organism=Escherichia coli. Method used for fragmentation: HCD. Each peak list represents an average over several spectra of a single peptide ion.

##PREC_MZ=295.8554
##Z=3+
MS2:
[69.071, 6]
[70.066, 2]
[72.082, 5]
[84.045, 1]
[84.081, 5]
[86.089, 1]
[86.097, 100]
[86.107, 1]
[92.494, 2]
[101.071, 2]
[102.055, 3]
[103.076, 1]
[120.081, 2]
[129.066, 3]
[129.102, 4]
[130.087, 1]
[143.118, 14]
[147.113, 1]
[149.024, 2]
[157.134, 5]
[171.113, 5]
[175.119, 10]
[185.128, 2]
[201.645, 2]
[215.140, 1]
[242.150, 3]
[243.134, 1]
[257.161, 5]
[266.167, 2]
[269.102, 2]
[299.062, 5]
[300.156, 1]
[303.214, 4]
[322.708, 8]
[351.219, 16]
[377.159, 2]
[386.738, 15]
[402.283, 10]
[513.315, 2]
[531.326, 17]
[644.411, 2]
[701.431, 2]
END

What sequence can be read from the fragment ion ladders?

In neutral form, the 3+ precursor at m/z 295.8554 has a mass of 884.544 Da.

y ladder from the C-terminus, baseline water + proton = 19.018:
y1 175.119: +156.101 = R
y2 303.214: +128.095 = K
y3 402.283: +99.069 = V
y4 531.326: +129.043 = E
y5 644.411: +113.085 = L/I
y6 701.431: +57.020 = G
What remains between the final y ion and the whole peptide (MH+)? 184.12 = maybe A + L/I; order not shown

b series | from N-terminus | start H+ (1.007):
b2 185.128: +184.121 = maybe A + L/I; order not shown
b3 242.150: +57.022 = G

Result: [184.121]GLEVKR, incomplete where a mass is shown. Mass does not tell L from I, so L stands for either.

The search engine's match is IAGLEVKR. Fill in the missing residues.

184.121 = IA (calculated 184.121)
Its calculated mass is 884.544 Da, and the precursor gives 884.544.

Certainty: 99%
Peak labels: [(72.08, "immonium V"), (84.05, "immonium E-H2O"), (84.08, "immonium K-NH3"), (86.10, "immonium L/I"), (101.07, "int. AG-CO"), (102.06, "immonium E"), (129.07, "int. AG"), (143.12, "int. GL-CO"), (157.13, "a2"), (171.11, "int. GL"), (175.12, "y1"), (185.13, "b2"), (201.65, "y3 2+"), (215.14, "int. LE-CO"), (242.15, "b3"), (243.13, "int. LE"), (257.16, "y4-H2O 2+"), (266.17, "y4 2+"), (300.16, "int. GLE"), (303.21, "y2"), (322.71, "y5 2+"), (351.22, "y6 2+"), (386.74, "y7 2+"), (402.28, "y3"), (513.32, "y4-H2O"), (531.33, "y4"), (644.41, "y5"), (701.43, "y6")]